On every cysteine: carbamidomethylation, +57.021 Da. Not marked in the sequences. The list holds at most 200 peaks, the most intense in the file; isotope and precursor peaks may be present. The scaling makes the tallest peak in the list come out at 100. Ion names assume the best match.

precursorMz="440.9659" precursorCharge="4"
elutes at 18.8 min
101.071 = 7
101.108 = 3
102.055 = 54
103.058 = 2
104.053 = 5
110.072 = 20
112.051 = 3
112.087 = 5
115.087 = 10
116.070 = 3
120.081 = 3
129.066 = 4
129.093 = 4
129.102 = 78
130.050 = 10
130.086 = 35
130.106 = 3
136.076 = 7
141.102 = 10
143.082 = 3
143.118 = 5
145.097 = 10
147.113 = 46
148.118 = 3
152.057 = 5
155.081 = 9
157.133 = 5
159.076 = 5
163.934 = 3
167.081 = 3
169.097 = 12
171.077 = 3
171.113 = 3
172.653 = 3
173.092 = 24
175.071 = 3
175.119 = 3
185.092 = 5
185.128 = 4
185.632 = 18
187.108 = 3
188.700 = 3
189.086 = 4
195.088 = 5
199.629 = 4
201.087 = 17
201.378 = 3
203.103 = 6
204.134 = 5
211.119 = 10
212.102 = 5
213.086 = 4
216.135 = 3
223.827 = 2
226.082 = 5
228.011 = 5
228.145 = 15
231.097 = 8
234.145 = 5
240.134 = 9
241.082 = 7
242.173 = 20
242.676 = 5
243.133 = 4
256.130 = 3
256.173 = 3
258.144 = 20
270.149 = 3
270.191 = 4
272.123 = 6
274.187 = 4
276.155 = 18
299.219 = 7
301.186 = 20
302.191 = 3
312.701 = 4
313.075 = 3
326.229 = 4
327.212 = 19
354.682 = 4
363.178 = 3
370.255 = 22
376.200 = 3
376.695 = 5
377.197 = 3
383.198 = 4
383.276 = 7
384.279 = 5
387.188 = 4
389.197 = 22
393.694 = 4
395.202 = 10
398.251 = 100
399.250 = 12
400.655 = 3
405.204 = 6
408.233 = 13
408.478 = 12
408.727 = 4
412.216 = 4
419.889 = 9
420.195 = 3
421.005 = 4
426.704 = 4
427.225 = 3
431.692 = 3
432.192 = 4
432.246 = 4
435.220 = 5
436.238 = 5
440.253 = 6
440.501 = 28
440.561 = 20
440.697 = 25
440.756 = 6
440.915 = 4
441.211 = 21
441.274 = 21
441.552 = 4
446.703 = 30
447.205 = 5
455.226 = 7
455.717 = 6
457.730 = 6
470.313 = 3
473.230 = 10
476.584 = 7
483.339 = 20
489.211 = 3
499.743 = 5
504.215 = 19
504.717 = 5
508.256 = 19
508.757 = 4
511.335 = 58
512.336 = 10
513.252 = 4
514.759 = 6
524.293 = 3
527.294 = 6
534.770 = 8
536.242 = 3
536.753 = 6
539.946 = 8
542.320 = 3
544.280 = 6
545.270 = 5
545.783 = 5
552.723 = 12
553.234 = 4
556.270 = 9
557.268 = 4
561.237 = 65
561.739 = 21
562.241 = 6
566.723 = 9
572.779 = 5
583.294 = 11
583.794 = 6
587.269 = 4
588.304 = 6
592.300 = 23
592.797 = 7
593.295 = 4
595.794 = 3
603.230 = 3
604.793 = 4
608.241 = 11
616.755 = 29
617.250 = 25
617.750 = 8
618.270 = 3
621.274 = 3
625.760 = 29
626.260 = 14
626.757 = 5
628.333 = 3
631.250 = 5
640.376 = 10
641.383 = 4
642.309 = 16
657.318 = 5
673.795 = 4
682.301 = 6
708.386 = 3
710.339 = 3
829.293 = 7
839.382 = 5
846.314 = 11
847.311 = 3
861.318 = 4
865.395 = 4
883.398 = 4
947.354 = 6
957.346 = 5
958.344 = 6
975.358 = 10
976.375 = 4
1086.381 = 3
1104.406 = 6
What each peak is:
y1 147.113
y2 276.155
y3(2+) 203.103
y5 621.274
y7(2+) 446.703
y8(2+) 504.215
y9(2+) 561.237
y10(2+) 625.760
y11(2+) 682.301
b2 228.145
b3 327.212
b4 398.251
b4(2+) 199.629
b5 511.335
b5(2+) 256.173
b6 640.376
y1-18 129.102
y1-17 130.086
y2-18 258.144
y3-18 387.188
y9-17(2+) 552.723
y10-18(2+) 616.755
y11-17(2+) 673.795
b2-17 211.119
a3 299.219
a4 370.255
a5 483.339
int. VA-28 143.118
int. AL-28 157.133
int. VA 171.113
int. AL 185.128
int. LE 243.133
imm K 101.108
imm E 102.055
imm R-17 112.087
imm E+i 103.058
y1-18+i 130.106
y1+i 148.118
b4+i 399.250
y7(2+)+i 447.205
y8(2+)+i 504.717
b5+i 512.336
y9(2+)+i 561.739
y9(2+)+2i 562.241
y10(2+)+i 626.260
y10(2+)+2i 626.757
b6+i 641.383
ID: ARVALENDDRSEEEK
Certainty: 0.99
Competing matches: none found
Formula: C70H117N23O30
Intensity explained: 44%
Backbone bonds with an ion: 11 of 14
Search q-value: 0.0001
Organism: Homo sapiens
Measured neutral mass: 1759.834 Da
Residues whose order the peaks leave open: A1-R2, D9-R10, S11-E12

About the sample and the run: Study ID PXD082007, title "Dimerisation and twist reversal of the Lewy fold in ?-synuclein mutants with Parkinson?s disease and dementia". Source species: Homo sapiens. The sample: material: brain; extract: sarkosyl-insoluble fraction; method: label-free LC-MS/MS, Q Exactive Plus. The protease used was trypsin. Fragmentation: HCD.